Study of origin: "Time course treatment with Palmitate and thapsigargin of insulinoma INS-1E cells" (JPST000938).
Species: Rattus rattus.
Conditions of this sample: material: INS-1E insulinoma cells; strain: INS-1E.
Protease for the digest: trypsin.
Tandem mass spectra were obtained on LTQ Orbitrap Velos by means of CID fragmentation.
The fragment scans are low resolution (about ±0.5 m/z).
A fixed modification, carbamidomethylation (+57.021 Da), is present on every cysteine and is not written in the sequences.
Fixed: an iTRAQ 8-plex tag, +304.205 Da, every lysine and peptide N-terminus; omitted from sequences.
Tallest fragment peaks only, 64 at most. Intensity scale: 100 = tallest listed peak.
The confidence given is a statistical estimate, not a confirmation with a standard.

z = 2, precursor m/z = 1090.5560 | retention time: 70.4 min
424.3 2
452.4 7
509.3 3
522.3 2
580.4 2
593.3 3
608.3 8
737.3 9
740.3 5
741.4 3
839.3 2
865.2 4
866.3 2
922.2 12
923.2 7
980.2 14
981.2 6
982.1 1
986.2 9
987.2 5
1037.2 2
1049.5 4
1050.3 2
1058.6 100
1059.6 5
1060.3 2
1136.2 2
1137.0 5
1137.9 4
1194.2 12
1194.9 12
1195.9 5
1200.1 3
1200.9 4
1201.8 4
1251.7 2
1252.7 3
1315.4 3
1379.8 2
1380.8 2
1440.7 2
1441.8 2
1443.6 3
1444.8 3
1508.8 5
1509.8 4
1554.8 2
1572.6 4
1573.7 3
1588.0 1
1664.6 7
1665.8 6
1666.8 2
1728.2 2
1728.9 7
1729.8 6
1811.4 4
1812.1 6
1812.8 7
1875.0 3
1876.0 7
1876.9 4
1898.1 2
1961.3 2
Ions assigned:
424.3 a1
452.4 b1
509.3 b2
522.3 y4
580.4 a3
593.3 y5
608.3 b3
737.3 b4
740.3 y6
741.4 y6 iso1
839.3 y7
865.2 b5
866.3 b5 iso1
980.2 b6
981.2 b6 iso1
986.2 y8
987.2 y8 iso1
1194.2 b8
1315.4 y11
1440.7 b10
1441.8 b10 iso1
1443.6 y12
1572.6 y13
1573.7 y13 iso1
Possible identities: {"FGVEQDVDM[+15.9949]VFASFIR": "99%"}
PTMs: oxidation on M9
Calculated mass: 2179.0926 Da
Precursor error: +2.2 ppm
Matched intensity: 30%
Bonds covered: 11 of 15
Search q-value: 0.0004
Observed mass: 2179.097 Da
Residues whose order the peaks leave open: V7-D8, S13-R16